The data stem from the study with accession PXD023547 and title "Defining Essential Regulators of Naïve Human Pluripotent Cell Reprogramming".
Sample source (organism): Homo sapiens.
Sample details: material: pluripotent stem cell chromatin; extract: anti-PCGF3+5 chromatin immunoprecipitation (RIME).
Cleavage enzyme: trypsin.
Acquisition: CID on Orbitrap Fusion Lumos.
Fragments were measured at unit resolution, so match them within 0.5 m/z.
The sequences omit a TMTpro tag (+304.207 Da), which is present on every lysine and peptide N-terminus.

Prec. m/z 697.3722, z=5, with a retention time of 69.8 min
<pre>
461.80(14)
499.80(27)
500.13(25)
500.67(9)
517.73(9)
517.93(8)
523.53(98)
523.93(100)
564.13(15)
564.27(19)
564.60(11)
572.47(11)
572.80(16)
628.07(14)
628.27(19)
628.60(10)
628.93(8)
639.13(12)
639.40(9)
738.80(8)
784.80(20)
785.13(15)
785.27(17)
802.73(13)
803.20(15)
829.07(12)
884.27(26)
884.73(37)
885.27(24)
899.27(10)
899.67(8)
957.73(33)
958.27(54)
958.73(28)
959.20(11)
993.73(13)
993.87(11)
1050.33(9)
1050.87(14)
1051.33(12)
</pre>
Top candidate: FNKEQQNAFYEILHLPNLNEEQR [high]
Modifications: only the fixed ones; Molecular formula: C144[13C]14H242N38[15N]4O46; Monoisotopic mass: 3481.8239 Da; Share of listed intensity explained: 27%; Bonds covered: 9 of 22; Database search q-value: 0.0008; Precursor neutral mass: 3481.825 Da; Order not fixed by the main ion series: F1-K3, I12-R23
Annotated peaks: [(958.27, "y15^2"), (884.73, "y14^2"), (499.80, "b3^2"), (564.27, "b4^2"), (785.13, "b8^2"), (803.20, "y13^2"), (1050.87, "y17^2"), (993.73, "y16^2"), (829.07, "b15^3 or y20^3"), (628.60, "b5^2"), (738.80, "y12^2")]